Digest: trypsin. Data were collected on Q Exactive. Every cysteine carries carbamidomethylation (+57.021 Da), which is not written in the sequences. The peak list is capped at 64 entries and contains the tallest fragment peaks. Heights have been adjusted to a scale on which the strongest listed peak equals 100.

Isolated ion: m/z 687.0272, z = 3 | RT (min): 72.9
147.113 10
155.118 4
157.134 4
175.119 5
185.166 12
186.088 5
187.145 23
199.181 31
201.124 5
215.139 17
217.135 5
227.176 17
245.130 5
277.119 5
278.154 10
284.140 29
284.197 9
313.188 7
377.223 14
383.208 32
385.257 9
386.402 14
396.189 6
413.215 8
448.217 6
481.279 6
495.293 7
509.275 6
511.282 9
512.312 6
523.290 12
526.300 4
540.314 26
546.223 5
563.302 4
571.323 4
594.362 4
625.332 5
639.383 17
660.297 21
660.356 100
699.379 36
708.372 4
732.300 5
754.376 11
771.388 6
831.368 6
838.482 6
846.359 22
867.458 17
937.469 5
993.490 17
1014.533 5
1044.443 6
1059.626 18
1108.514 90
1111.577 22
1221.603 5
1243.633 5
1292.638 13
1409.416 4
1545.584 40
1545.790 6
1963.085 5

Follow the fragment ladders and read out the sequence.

The precursor appears at m/z 687.0272 with charge 3+; its neutral mass is 2058.060 Da.

y series | from C-terminus | start H2O + H+ (19.018):
y1 147.113: +128.095 = K
y2 278.154: +131.041 = M
y3 377.223: +99.069 = V
y4 563.302: +186.079 = W
y5 660.356: +97.054 = P
y? 993.490: +333.134 = a gap that could be F + W, or M(+15.99) + W
y? 1108.514: +115.024 = a mass that would fit D
y? 1221.603: +113.089 = L/I
y? 1292.638: +71.035 = A
Last y ion to whole peptide (MH+): 766.43 = an unassigned stretch

In the b series, reading runs from the N-terminus and begins at a proton (1.007):
b2 227.176: +226.169 = a mass that would fit L/I + L/I
b3 284.197: +57.021 = G
b? 540.314: +256.117 = a mass that would fit Q + Q
b? 639.383: +99.069 = V
b? 838.482: +199.099 = a gap that could be A + Q

Joining the ladders at b 639.383 and y 1292.638: 128.05 = Q

Putting the steps together: [226.169 Da]G[256.117 Da]VQAL[115.024 Da][333.134 Da]PWVMK. This is not a full sequence. Read L as L or I.

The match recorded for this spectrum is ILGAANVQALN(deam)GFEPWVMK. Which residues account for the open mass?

- IL: calculated 226.168, observed 226.169
- AAN: calculated 256.117, observed 256.117
- N(deam): calculated 115.027, observed 115.024
- GFE: calculated 333.132, observed 333.134
Whole peptide: calculated 2058.061 Da, measured 2058.060.

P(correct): 99%
Explained peaks:
- 660.356: y5
- 1108.514: y9
- 383.208: internal-PWV
- 199.181: a2
- 284.140: internal-PW
- 540.314: b6
- 993.490: y8
- 227.176: b2
- 639.383: b7
- 377.223: y3
- 1292.638: y11
- 523.290: b6-NH3
- 147.113: y1
- 278.154: y2
- 284.197: b3
- 413.215: internal-ANVQ
- 313.188: internal-QAL
- 838.482: b9
- 771.388: y6-H2O
- 186.088: internal-AN
- 1221.603: y10
- 277.119: internal-FE
- 563.302: y4